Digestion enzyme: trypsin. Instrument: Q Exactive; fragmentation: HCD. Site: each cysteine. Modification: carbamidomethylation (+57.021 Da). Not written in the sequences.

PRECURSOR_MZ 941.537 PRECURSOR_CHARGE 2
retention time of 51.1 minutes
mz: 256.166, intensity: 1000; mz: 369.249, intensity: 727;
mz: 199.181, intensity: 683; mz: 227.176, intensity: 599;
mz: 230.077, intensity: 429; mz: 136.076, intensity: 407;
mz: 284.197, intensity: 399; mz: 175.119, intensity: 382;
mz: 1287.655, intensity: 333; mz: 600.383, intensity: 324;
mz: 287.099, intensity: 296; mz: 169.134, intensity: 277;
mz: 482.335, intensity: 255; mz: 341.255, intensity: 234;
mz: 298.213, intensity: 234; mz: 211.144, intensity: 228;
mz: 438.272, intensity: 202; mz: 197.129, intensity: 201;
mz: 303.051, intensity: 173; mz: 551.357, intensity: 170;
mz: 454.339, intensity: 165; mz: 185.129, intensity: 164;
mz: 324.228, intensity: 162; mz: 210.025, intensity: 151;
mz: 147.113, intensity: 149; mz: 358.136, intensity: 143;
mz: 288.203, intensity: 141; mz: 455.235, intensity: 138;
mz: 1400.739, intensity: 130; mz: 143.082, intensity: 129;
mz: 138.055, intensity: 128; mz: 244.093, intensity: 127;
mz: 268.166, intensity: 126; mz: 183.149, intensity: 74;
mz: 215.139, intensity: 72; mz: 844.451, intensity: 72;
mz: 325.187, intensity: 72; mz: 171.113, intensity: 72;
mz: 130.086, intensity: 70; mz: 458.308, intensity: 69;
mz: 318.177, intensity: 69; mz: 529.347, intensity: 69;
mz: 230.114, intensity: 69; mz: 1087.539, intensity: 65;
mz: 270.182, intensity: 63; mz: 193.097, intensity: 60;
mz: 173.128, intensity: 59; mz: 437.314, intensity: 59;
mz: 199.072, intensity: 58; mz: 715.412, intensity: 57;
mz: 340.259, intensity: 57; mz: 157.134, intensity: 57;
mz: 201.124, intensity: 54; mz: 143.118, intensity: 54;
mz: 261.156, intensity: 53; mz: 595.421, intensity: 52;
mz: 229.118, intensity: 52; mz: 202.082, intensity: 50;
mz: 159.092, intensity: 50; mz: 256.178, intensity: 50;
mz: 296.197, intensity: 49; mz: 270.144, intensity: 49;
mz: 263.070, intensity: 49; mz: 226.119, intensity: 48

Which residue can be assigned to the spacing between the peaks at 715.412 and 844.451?
Here the gap is 129.039, a match for glutamate (E) with its residue mass of 129.043.

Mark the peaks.
y1 = 175.119; y2 = 288.203; y4 = 458.308; y5 = 529.347; y6 = 600.383; y7 = 715.412; y8 = 844.451; y10 = 1087.539; y12 = 1287.655; y13 = 1400.739; b2 = 143.082; b3 = 256.166; b4 = 369.249; b5 = 482.335; b6 = 595.421; a4 = 341.255; a5 = 454.339; int(GII) = 284.197; int(AIL) = 298.213; int(ILL) = 340.259

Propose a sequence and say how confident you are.
AAILLLSLNEEDAAGIIR
P(correct): 99%

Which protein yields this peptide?
Flagellar motor switch protein FliG (fliG, A0A1Q1P0V7), residues 28 to 45.

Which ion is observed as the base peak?
Peak m/z 256.166 -> b3: the first 3 residues (AAI), charge 1+.